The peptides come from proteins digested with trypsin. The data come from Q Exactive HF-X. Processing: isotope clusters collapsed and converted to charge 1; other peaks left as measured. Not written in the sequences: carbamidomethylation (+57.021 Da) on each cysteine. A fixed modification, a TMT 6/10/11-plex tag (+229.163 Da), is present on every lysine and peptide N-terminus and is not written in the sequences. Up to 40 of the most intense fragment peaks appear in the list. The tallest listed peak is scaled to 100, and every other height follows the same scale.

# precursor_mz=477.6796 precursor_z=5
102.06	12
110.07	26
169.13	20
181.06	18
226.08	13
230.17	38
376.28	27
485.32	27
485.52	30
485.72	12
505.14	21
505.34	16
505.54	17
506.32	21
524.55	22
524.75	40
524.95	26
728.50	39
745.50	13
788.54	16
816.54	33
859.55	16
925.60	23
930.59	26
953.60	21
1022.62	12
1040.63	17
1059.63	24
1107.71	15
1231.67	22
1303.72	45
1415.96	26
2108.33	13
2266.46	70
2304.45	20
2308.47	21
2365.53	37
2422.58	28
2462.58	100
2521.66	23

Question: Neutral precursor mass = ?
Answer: 2383.362 Da = 5 × (m/z − 1.00728).

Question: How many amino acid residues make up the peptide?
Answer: Residues: 15.

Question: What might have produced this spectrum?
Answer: KASAHSIVECDPVRK - 0.99

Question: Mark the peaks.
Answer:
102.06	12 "E immonium"
110.07	26 "H immonium"
169.13	20 "unknown"
181.06	18 "unknown"
226.08	13 "unknown"
230.17	38 "intact tag"
376.28	27 "y1"
485.32	27 "unknown"
485.52	30 "unknown"
485.72	12 "unknown"
505.14	21 "unknown"
505.34	16 "unknown"
505.54	17 "unknown"
506.32	21 "unknown"
524.55	22 "unknown"
524.75	40 "unknown"
524.95	26 "unknown"
728.50	39 "y4"
745.50	13 "b3"
788.54	16 "a4"
816.54	33 "b4"
859.55	16 "unknown"
925.60	23 "a5"
930.59	26 "unknown"
953.60	21 "b5"
1022.62	12 "b6-H2O"
1040.63	17 "b6"
1059.63	24 "unknown"
1107.71	15 "unknown"
1231.67	22 "y8"
1303.72	45 "unknown"
1415.96	26 "unknown"
2108.33	13 "unknown"
2266.46	70 "unknown"
2304.45	20 "unknown"
2308.47	21 "unknown"
2365.53	37 "unknown"
2422.58	28 "unknown"
2462.58	100 "unknown"
2521.66	23 "unknown"

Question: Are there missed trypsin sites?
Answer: The missed-cleavage count is 2, with no cut after K1 and R14.